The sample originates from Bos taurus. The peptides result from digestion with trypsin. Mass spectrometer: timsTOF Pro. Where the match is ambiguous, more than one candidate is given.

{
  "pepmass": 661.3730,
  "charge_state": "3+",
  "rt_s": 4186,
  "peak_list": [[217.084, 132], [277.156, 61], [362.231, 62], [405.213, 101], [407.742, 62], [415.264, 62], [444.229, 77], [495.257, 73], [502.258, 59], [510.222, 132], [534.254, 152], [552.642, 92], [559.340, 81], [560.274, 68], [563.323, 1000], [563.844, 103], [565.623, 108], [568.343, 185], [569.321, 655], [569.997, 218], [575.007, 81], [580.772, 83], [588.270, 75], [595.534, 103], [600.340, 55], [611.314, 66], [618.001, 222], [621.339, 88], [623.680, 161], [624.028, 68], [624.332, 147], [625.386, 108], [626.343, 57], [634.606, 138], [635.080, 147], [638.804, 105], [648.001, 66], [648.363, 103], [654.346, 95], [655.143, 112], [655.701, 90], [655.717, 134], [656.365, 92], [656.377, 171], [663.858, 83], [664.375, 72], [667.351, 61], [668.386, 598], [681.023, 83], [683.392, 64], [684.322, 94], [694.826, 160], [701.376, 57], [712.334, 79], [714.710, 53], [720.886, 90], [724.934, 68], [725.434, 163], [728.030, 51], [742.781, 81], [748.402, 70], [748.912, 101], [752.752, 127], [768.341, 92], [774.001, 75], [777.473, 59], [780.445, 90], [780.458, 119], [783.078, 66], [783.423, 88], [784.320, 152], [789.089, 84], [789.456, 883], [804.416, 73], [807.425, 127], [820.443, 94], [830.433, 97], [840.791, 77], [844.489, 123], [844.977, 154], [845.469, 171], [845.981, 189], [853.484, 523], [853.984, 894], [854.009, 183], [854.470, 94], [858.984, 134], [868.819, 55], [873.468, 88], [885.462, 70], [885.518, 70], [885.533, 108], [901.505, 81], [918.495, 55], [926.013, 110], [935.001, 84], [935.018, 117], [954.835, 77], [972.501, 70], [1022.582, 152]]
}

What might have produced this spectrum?
1. LYQELSLLHANELLLGR (confidence 99%)

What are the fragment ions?
| m/z | ion |
|---|---|
| 853.98 | y15++ iso1 |
| 789.46 | y14++ |
| 668.39 | y12++ |
| 853.48 | y15++ |
| 623.68 | y16+++ |
| 844.98 | y15-NH3++ |
| 534.25 | b4+ |
| 1022.58 | y9+ |
| 844.49 | y15-H2O++ |
| 935.02 | y16++ |
| 926.01 | y16-H2O++ |
| 405.21 | b3+ |
| 830.43 | b7-NH3+ |
| 655.70 | parent-NH3+++ |
| 780.45 | y14-H2O++ |
| 885.52 | y8+ |
| 724.93 | y13++ |
| 407.74 | y7++ |
| 277.16 | b2+ |